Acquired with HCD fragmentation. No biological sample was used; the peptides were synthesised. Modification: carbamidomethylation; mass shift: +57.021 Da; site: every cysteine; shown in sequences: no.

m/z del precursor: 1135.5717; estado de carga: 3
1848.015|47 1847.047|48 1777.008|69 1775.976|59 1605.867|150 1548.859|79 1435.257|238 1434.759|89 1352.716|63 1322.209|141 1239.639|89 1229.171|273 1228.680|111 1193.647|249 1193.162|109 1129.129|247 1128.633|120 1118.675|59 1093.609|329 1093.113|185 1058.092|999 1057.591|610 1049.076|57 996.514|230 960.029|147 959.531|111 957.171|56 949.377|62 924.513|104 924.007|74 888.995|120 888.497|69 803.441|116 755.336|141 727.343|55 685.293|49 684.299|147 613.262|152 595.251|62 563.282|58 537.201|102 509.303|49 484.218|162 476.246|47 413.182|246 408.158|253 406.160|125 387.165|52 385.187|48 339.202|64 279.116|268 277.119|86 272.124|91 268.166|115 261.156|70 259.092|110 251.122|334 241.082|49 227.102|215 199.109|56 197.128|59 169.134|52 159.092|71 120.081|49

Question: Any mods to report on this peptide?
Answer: Nope.

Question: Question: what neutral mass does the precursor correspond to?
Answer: 3403.693 Da, from (m/z − 1.00728) × 3.

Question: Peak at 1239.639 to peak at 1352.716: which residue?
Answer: The interval measures 113.077 and matches leucine or isoleucine (L/I), residue mass 113.084.

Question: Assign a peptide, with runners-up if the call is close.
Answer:
#1 MFEEPEWAEAAPVAAGLGPVISRPPPAASSQNK | 0.99

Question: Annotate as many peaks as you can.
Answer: 261.156 is y2 | 476.246 is y4 | 563.282 is y5 | 996.514 is y10 | 1239.639 is y12 | 1352.716 is y13 | 1548.859 is y15 | 1605.867 is y16 | 803.441 is y16 2+ | 1775.976 is y18 | 888.497 is y18 2+ | 1847.047 is y19 | 924.007 is y19 2+ | 959.531 is y20 2+ | 1057.591 is y22 2+ | 1093.113 is y23 2+ | 1128.633 is y24 2+ | 1193.162 is y25 2+ | 1228.680 is y26 2+ | 1434.759 is y29 2+ | 279.116 is b2 | 408.158 is b3 | 537.201 is b4 | 949.377 is b7 | 1049.076 is y22-NH3 2+ | 251.122 is a2 | 169.134 is internal PV-CO | 197.128 is internal PV | 199.109 is internal EP-CO | 227.102 is internal EP | 241.082 is internal EE-H2O | 259.092 is internal EE | 268.166 is internal APV | 272.124 is internal AEA | 277.119 is internal FE | 339.202 is internal AAPV | 387.165 is internal EWA | 406.160 is internal FEE | 413.182 is internal PEW | 484.218 is internal PEWA | 613.262 is internal PEWAE | 684.299 is internal PEWAEA | 120.081 is imm(F) | 159.092 is imm(W) | 888.995 is y18 2+ iso1 | 924.513 is y19 2+ iso1 | 960.029 is y20 2+ iso1 | 1058.092 is y22 2+ iso1 | 1093.609 is y23 2+ iso1 | 1129.129 is y24 2+ iso1 | 1229.171 is y26 2+ iso1 | 1435.257 is y29 2+ iso1

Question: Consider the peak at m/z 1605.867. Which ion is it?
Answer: The peak at m/z 1605.867 is assigned to y16, which represents the last 16 residues (GPVISRPPPAASSQNK), charge 1+.

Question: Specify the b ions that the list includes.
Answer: b2, b3, b4 and b7.

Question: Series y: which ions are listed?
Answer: y2, y4, y5, y10, y12, y13, y15, y16, y18, y19, y20, y22, y23, y24, y25, y26 and y29.

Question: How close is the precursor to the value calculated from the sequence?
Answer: A theoretical m/z of 1135.5696 puts the error at +1.8 ppm.